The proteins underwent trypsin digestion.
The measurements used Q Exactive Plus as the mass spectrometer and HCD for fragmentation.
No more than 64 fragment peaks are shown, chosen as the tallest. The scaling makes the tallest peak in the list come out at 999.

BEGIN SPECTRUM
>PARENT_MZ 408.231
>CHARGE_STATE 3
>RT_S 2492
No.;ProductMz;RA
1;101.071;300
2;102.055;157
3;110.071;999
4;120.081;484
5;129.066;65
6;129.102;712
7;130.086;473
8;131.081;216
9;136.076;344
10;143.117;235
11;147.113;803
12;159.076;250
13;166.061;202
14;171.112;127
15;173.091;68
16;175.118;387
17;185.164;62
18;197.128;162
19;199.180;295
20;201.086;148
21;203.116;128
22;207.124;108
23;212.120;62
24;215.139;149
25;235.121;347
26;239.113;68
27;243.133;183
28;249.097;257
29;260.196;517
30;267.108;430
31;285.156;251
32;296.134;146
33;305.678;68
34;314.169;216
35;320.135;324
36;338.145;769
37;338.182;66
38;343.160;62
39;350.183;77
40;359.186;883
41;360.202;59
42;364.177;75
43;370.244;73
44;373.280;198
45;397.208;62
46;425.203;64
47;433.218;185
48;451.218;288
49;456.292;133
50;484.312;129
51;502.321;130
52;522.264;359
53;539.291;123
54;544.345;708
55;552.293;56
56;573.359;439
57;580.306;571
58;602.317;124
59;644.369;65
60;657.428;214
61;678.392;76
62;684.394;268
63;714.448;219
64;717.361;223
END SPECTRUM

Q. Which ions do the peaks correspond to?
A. 101.071 -> imm. Q, 102.055 -> a1, 110.071 -> imm. H, 129.102 -> y1-H2O, 130.086 -> y1-NH3, 147.113 -> y1, 239.113 -> a2, 249.097 -> b2-H2O, 260.196 -> y2, 267.108 -> b2, 314.169 -> internal AEL, 320.135 -> b3-H2O, 338.145 -> b3, 373.280 -> y3, 433.218 -> b4-H2O, 484.312 -> y4-H2O, 502.321 -> y4, 522.264 -> b5, 573.359 -> y5, 684.394 -> y6-NH3

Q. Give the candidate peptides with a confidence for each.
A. EHALAQAELLK
Confidence: very high